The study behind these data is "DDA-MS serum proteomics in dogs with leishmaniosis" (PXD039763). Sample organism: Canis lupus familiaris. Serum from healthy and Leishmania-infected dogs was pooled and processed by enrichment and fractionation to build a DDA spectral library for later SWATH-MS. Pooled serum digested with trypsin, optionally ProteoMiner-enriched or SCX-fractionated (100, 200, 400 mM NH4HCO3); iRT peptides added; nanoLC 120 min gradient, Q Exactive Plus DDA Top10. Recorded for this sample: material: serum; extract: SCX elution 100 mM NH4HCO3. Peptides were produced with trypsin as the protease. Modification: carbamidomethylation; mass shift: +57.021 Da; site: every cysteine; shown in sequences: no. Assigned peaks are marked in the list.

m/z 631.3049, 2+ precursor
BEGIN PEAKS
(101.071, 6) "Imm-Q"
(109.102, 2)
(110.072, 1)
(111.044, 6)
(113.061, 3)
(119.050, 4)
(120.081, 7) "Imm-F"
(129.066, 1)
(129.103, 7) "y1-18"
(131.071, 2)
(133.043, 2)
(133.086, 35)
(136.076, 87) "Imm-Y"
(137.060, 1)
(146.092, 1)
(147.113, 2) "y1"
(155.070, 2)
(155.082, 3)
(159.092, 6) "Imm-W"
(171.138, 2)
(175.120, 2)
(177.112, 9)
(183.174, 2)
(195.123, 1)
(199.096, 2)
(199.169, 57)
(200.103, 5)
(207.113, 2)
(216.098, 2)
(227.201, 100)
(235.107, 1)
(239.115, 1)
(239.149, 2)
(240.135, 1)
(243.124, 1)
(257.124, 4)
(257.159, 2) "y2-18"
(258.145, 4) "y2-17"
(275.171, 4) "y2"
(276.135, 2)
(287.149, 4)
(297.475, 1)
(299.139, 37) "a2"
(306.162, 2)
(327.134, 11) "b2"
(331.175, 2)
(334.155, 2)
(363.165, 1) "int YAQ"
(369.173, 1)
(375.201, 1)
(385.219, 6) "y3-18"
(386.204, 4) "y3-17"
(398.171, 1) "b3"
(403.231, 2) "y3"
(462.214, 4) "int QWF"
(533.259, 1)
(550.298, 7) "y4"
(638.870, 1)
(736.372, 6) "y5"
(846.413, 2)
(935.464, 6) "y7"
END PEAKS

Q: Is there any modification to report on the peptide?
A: Modifications to report: none.

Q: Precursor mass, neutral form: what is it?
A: The value is 1260.595 Da, the product of (m/z − 1.00728) and 2.

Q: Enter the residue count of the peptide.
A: The peptide has 9 residues.

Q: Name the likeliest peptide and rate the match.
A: YYAQWFQQK
Est. probability: 99%

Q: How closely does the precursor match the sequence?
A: The expected m/z is 631.3037, making the error +2.0 ppm.

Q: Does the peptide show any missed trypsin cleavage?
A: Zero.

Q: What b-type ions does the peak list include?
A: b2 and b3.

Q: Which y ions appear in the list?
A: y1, y2, y3, y4, y5 and y7.